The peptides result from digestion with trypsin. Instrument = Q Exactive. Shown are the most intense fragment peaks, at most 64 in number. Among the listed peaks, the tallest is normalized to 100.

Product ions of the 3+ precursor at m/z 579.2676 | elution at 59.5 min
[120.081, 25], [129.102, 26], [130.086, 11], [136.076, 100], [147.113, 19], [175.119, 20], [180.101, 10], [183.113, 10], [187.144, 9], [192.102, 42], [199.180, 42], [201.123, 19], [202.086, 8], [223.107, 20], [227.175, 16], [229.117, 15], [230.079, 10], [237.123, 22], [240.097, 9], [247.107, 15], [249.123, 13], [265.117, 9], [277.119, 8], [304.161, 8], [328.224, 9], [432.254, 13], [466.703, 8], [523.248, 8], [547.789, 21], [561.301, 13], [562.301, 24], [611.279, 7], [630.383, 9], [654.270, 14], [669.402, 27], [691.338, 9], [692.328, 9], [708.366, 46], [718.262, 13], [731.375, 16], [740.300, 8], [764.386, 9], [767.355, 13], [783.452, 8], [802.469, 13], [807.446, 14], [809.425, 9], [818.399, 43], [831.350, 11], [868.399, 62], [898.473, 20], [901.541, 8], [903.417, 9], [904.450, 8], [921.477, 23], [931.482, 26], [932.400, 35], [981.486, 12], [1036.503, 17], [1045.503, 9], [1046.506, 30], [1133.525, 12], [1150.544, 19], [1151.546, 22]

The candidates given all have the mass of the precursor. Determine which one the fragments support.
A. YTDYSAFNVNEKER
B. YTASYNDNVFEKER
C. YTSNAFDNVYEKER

B, namely YTASYNDNVFEKER. Ion matches (b and y): 5 for A, 9 for B and 5 for C.

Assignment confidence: 0.99
Labelled peaks: Y immonium (136.08), p(2+) (868.40), y5 (708.37), F immonium (120.08), y7 (921.48), y9 isotope (1151.55), a2 (237.12), y1 (175.12), y9 (1150.54), y8 (1036.50), b2-18 (247.11), y4 (561.30), y3 (432.25), y9-17 (1133.53), b2 (265.12), y5-17 (691.34), y7-17 (904.45), y2 (304.16)